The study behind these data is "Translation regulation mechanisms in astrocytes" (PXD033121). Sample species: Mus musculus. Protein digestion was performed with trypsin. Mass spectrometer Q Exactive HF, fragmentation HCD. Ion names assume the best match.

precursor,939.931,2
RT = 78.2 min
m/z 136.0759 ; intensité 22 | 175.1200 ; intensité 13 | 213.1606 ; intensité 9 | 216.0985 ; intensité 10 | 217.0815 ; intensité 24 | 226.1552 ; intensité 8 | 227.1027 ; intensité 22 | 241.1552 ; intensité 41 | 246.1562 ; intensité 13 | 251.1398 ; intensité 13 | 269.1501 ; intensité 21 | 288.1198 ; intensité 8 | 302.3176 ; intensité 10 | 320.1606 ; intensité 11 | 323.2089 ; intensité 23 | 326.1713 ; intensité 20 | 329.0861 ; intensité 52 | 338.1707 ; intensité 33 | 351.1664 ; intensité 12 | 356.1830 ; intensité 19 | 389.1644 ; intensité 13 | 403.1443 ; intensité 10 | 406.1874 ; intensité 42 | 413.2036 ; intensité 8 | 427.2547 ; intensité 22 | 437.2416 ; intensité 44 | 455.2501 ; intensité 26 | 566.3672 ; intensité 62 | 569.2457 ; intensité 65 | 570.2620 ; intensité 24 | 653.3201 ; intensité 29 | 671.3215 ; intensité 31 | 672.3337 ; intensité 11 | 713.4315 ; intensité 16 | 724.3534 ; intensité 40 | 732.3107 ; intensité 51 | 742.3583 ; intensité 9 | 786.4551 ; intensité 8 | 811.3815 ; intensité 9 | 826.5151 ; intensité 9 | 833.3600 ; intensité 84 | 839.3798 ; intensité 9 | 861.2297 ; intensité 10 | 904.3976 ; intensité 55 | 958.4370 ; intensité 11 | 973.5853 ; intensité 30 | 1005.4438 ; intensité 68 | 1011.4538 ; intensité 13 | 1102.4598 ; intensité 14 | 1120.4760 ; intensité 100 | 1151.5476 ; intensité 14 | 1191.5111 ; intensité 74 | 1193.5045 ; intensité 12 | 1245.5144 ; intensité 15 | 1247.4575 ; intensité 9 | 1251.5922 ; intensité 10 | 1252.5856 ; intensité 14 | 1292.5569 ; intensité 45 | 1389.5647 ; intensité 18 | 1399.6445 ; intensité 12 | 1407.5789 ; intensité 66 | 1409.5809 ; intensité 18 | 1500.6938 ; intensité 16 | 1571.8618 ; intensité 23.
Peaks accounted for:
| m/z | ion |
|---|---|
| 175.1200 | y1 +R |
| 246.1562 | y2 +A |
| 406.1874 | y3 +C[+57.0215] |
| 569.2457 | y4 +Y |
| 732.3107 | y5 +Y |
| 833.3600 | y6 +T |
| 904.3976 | y7 +A |
| 1005.4438 | y8 +T |
| 1120.4760 | y9 +D |
| 389.1644 | y3-17 |
| 1102.4598 | y9-18 |
| 742.3583 | b7-17 |
| 958.4370 | b9-17 |
| 288.1198 | int. DTA |
| 403.1443 | int. DDTA |
| 136.0759 | Imm-Y |
Best candidate: LTSLQTDDTATYYC[+57.0215]AR
Assignment confidence: firm, 99%
Could also be: none
Modified residues: carbamidomethylation on C14
Theoretical neutral mass: 1877.8465 Da
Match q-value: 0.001
Precursor neutral mass: 1877.847 Da
Residues the ladder does not order: L1-D7